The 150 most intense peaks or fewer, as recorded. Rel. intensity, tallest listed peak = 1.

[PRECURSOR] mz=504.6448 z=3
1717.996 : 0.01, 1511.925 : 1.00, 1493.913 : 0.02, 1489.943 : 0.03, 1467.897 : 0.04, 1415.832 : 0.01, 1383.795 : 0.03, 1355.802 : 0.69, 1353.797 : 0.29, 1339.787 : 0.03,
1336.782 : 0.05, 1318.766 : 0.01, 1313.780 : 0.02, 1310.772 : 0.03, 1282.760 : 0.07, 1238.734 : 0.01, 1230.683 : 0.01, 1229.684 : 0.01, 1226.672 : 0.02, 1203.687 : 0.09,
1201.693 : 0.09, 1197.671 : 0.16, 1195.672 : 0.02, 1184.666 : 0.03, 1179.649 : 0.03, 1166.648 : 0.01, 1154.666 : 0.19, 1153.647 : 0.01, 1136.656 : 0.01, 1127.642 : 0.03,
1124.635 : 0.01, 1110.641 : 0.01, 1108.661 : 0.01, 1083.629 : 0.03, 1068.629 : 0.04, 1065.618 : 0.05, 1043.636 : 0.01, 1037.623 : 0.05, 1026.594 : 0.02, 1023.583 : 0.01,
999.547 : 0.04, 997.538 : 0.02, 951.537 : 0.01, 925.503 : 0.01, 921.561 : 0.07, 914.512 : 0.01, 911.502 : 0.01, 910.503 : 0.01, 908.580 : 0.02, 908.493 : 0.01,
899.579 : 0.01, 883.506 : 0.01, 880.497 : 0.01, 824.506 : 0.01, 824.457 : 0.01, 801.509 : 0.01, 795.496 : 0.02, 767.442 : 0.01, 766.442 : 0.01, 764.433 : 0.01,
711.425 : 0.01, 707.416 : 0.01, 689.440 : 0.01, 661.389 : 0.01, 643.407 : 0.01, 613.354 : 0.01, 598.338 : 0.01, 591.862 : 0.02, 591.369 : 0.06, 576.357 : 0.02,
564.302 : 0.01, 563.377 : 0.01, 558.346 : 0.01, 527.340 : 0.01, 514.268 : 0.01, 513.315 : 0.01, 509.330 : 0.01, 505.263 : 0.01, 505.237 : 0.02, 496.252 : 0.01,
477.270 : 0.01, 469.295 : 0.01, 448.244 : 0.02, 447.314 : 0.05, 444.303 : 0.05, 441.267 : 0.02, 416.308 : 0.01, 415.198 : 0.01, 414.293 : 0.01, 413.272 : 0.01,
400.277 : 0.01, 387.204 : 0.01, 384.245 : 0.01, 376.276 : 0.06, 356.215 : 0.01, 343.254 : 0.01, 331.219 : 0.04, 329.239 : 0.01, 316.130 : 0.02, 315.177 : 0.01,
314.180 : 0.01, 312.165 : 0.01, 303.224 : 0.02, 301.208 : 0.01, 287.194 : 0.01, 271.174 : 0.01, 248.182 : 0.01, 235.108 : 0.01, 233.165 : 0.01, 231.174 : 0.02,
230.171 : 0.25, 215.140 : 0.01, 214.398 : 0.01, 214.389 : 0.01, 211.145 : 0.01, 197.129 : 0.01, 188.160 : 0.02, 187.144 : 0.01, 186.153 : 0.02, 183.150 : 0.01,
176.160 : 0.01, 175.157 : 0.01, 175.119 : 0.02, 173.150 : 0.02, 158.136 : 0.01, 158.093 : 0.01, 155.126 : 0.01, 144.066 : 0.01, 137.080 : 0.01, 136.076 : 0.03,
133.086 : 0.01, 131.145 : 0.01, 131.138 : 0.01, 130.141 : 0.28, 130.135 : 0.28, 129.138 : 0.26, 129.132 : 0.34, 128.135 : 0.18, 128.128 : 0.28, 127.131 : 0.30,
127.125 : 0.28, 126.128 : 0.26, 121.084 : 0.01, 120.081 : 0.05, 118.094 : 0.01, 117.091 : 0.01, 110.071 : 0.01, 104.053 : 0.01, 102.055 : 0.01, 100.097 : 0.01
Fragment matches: y1 = 376.276 | y2 = 447.314 | y3 = 598.338 | y4 = 711.425 | y4++ = 356.215 | y5 = 824.506 | y6 = 921.561 | y7 = 1068.629 | b1 = 331.219 | b2 = 444.303 | b3 = 591.369 | b5 = 801.509 | b7 = 1065.618 | b8 = 1136.656 | a1 = 303.224 | a2 = 416.308 | a3 = 563.377 | a7 = 1037.623 | a8 = 1108.661 | precursor = 1511.925 | imm. F = 120.081 | intact tag = 230.171 | reporter = 126.128 | reporter = 127.125 | reporter = 127.131 | reporter = 128.128 | reporter = 128.135 | reporter = 129.132 | reporter = 129.138 | reporter = 130.135 | reporter = 130.141 | reporter = 131.138 | reporter = 131.145 | imm. F iso1 = 121.084 | intact tag iso1 = 231.174
Call: (+229.16)-TLFPLIEAK(+229.16), carrying a sodium ion in place of a proton (+21.982 Da) at an undetermined site (uncertain, 40%)
Precursor neutral mass: 1510.913 Da

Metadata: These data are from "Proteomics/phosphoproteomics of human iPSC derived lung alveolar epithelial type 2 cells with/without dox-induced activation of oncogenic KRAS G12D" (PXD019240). Species: Homo sapiens. The peptides come from proteins digested with trypsin. Acquired on Q Exactive HF-X. Fragments with a clear isotope pattern were recalculated as singly charged ions.